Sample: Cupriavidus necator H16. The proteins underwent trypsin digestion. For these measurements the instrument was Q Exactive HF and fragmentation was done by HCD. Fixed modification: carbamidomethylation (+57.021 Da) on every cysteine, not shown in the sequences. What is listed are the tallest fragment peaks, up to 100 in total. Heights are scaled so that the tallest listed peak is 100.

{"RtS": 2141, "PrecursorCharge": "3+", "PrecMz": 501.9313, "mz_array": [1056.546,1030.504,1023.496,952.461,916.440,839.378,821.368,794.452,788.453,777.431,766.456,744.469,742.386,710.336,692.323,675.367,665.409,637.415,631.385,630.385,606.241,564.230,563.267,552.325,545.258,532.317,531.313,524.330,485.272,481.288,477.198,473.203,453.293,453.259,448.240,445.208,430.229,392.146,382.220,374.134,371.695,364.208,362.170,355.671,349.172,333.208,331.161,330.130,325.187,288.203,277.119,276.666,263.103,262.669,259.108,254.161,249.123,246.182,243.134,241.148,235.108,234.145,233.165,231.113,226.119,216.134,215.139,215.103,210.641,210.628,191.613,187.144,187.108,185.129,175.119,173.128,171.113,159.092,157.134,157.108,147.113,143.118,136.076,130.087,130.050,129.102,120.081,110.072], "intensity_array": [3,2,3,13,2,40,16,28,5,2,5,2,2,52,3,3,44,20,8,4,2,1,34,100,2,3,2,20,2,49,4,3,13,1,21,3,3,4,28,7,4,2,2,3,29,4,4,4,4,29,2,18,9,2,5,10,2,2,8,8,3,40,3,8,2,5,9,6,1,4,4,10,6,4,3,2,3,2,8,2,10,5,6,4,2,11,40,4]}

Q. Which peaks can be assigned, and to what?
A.
552.325: b5
710.336: y6
481.288: b4
665.409: b6
234.145: y2
839.378: y7
120.081: imm F
563.267: y5
349.172: y3
794.452: b7
382.220: b3
448.240: y4
637.415: a6
524.330: a5
276.666: b5++
821.368: y7-H2O
453.293: a4
952.461: y8
129.102: y1-H2O
147.113: y1
254.161: b2
215.139: int IE-CO
263.103: int FD
241.148: b4++
157.134: int AI-CO
243.134: int IE
374.134: int EFD-H2O
215.103: int DV
187.108: int DV-CO
766.456: a7
216.134: y2-H2O
259.108: int EF-H2O
143.118: int VA-CO
191.613: b3++
333.208: b6++
477.198: int FDVD
325.187: int PQV
331.161: y3-H2O
185.129: int AI
130.087: y1-NH3
392.146: int EFD
330.130: int DVD
430.229: y4-H2O
235.108: int FD-CO
355.671: y6++
1023.496: y9
692.323: y6-H2O
1056.546: b9
171.113: int VA
249.123: int EF-CO
545.258: y5-H2O
226.119: int PQ
364.208: b3-H2O
362.170: int FDV
277.119: int EF
777.431: b7-NH3

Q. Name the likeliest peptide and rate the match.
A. RPQVAIEFDVDSK - very high

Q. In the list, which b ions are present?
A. b2, b3, b4, b5, b6, b7 and b9.

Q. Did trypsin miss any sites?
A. No, none.

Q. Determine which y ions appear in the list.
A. y1, y2, y3, y4, y5, y6, y7, y8 and y9.

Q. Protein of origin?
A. MBL fold metallo-hydrolase (H16_B0067, Q0K551), residues 282 to 294.